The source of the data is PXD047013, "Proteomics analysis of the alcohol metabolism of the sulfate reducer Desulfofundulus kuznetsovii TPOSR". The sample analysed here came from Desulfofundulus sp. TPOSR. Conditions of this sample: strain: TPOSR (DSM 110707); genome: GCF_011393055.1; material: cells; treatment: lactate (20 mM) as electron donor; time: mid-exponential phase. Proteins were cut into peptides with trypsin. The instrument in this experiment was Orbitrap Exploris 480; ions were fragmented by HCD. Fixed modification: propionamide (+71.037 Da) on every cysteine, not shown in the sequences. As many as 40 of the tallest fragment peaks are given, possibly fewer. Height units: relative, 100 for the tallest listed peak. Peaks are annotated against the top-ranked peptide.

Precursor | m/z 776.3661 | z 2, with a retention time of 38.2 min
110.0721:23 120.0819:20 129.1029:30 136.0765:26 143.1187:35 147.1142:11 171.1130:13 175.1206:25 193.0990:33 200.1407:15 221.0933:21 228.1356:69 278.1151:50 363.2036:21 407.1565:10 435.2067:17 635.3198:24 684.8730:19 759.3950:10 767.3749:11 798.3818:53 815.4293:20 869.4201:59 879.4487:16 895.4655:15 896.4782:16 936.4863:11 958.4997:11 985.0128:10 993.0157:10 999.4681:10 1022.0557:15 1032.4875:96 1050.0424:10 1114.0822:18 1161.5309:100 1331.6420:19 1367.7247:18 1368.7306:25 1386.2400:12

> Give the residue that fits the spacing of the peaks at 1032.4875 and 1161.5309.
The gap comes to 129.0434. The residue that fits is glutamate (E), residue mass 129.0426.

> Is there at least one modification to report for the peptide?
Modifications to report: none.

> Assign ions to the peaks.
y1 (175.12); y3 (435.21); y5 (635.32); y6 (798.38); y7 (869.42); y8 (1032.49); y9 (1161.53); y11 (1331.64); b2 (221.09); b3 (278.12); a2 (193.10); precursor-H2O++ (767.37); int(GI-CO) (143.12); int(GI) (171.11); immonium Y (136.08)

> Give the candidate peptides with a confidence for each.
  GYGIEYAYSIMER [99%]

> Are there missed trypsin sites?
The peptide contains none.